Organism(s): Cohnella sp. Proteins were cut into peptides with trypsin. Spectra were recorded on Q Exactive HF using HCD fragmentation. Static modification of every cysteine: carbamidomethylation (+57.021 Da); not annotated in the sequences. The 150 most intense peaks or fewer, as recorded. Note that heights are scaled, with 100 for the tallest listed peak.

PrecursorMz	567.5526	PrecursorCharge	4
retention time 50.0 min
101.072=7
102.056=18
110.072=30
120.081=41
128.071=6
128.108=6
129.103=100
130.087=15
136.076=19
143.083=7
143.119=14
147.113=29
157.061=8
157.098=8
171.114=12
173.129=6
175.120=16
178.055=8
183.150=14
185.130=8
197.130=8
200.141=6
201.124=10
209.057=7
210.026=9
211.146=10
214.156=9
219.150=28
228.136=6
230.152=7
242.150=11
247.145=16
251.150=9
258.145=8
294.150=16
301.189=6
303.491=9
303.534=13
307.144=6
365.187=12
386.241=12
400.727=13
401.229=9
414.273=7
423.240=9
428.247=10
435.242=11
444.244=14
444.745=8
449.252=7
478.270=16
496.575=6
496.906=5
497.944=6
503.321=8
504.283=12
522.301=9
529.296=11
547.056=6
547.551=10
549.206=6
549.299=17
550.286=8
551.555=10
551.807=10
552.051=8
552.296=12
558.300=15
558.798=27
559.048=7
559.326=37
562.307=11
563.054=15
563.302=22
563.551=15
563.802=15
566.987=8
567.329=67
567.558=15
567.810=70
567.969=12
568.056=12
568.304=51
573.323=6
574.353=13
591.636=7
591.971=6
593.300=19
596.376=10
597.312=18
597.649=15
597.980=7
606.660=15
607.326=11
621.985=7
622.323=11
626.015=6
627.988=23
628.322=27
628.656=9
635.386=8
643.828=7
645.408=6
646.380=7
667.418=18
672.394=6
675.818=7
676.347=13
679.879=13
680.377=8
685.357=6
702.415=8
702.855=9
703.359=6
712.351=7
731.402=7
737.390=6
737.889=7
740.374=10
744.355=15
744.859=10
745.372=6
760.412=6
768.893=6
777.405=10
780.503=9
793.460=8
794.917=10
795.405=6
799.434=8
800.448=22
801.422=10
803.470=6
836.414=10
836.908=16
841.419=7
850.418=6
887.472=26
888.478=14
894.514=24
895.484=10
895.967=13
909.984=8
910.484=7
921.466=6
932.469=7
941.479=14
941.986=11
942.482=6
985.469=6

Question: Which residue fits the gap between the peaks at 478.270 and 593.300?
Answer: Spacing 115.030 -> aspartate (D), residue mass 115.027.

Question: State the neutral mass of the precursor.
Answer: The m/z less the proton mass (1.00728), all multiplied by 4, is 2266.181 Da.

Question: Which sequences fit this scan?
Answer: KSGLPIALHLDHGSTFDIAM[Oxidation]K (confidence 99%)

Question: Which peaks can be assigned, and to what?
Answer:
- y1-H2O+, 129.103
- F immonium, 120.081
- H immonium, 110.072
- y1+, 147.113
- y17+++ 13C, 628.322
- y17+++, 627.988
- parent-NH3++++, 563.302
- y5+, 593.300
- b17+++, 597.312
- b7+, 667.418
- y2+, 294.150
- y15++ 13C, 836.908
- y4+, 478.270
- y13++, 744.355
- parent-H2O++++, 563.054
- b17+++ 13C, 597.649
- y1-NH3+, 130.087
- parent-NH3++++ 13C2, 563.802
- parent-NH3++++ 13C, 563.551
- y17++, 941.479
- y3+, 365.187
- b4+, 386.241
- b5++, 242.150
- y17++ 13C, 941.986
- y5-CH4SO+, 529.296
- y6+, 740.374
- b6+, 596.376
- y15++, 836.414
- b12+++, 428.247
- y13++ 13C, 744.859
- parent-CH4SO++++, 551.555
- parent-CH4SO++++ 13C, 551.807
- y17+++ 13C2, 628.656
- b8+, 780.503
- int. SGL, 258.145
- y2-CH4SO+, 230.152
- y12-CH4SO++, 643.828
- y12++, 675.818
- y17-H2O++, 932.469
- y7+, 841.419
- b17+++ 13C2, 597.980
- y13-CH4SO++, 712.351
- y4-CH4SO+, 414.273
- y13+++, 496.575
- y9-CH4SO+, 921.466
- int. PIALHL, 645.408
- y17++ 13C2, 942.482
- y9+, 985.469
- y3-CH4SO+, 301.189
- y13+++ 13C, 496.906